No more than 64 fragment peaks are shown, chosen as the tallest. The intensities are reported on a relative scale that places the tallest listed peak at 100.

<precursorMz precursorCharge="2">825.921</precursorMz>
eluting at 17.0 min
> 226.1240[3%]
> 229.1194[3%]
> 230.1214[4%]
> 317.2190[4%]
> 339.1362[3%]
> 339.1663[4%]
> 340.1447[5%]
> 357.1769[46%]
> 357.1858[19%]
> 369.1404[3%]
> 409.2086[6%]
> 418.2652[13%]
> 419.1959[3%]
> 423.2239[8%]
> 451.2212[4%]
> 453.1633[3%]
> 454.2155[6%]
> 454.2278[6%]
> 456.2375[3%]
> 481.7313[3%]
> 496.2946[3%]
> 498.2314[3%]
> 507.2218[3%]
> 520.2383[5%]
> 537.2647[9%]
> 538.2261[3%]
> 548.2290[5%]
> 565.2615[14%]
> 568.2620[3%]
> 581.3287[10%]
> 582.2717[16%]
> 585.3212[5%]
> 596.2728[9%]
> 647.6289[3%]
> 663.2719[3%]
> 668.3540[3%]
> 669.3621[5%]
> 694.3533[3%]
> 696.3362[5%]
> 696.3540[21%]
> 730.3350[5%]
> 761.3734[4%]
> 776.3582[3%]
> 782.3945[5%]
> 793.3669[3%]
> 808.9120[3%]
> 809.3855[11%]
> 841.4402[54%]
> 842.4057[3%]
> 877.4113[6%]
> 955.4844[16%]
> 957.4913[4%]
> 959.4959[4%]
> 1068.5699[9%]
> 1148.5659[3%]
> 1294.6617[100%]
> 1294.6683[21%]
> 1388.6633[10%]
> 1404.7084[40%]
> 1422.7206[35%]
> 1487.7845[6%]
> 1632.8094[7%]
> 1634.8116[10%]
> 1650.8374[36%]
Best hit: LDQPELNPYYTAVK (confident)
Modified residues: none; Elemental formula: C76H115N17O24; Intensity explained: 52%; Bond coverage: 9 of 13; From protein: Phenylalanine--tRNA ligase beta subunit (pheT, B2UP38); Protein positions: 208-221; Organism: Akkermansia muciniphila; Precursor neutral mass: 1649.827 Da; Order taken from the database: L1-D2, P8-Y9, A12-K14
Matched peaks: [(841.4402, "y7"), (357.1769, "b3"), (1404.7084, "y12-H2O"), (1650.8374, "prec"), (1422.7206, "y12"), (696.3540, "b6"), (1294.6683, "y11"), (955.4844, "y8"), (565.2615, "b5-H2O"), (418.2652, "y4"), (581.3287, "y5"), (1068.5699, "y9"), (596.2728, "PYYTA internal"), (454.2278, "b4"), (340.1447, "b3-NH3"), (317.2190, "y3"), (339.1663, "b3-H2O"), (793.3669, "b7-NH3"), (538.2261, "NPYY internal"), (229.1194, "b2")]

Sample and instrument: Organism(s): Akkermansia muciniphila ATCC BAA-835. Experimental condition: strain: ATCC BAA-835; treatment: monoculture; medium: BHI base medium; material: cell pellet; time: 24 h. Digestion enzyme: trypsin. Instrument used: timsTOF Pro.